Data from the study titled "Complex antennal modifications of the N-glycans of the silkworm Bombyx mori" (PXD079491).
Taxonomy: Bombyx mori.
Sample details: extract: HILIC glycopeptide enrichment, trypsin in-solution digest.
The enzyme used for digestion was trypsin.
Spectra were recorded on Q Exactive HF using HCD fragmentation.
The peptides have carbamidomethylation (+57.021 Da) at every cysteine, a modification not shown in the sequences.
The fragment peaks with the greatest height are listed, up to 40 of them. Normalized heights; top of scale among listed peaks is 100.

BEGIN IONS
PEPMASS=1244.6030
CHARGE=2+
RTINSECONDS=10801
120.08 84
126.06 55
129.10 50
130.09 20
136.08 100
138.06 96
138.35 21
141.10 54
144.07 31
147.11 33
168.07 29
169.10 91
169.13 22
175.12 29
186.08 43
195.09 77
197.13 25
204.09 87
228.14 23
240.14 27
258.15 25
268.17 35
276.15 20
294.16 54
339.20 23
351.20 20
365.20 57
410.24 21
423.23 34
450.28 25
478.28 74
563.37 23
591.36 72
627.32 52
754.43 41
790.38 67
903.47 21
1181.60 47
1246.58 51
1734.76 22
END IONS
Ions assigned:
| m/z | ion |
|---|---|
| 147.11 | y1 |
| 423.23 | y3 |
| 627.32 | y5 |
| 790.38 | y6 |
| 903.47 | y7 |
| 1734.76 | y15 |
| 195.09 | b2 |
| 294.16 | b3 |
| 365.20 | b4 |
| 478.28 | b5 |
| 591.36 | b6 |
| 754.43 | b7 |
| 129.10 | y1-H2O |
| 130.09 | y1-NH3 |
| 258.15 | y2-H2O |
| 276.15 | b3-H2O |
| 450.28 | a5 |
| 563.37 | a6 |
| 228.14 | internal GVA |
| 120.08 | immonium F |
| 136.08 | immonium Y |
Top hit: HGVALLYSGEADENEIYGFFEK (99%)
Explained intensity: 55%
Backbone bonds with an ion: 11 of 21
Protein match: RNase H type-1 domain-containing protein (A0A8R2QTS7)
Residues: 555-576
Taxon: Bombyx mori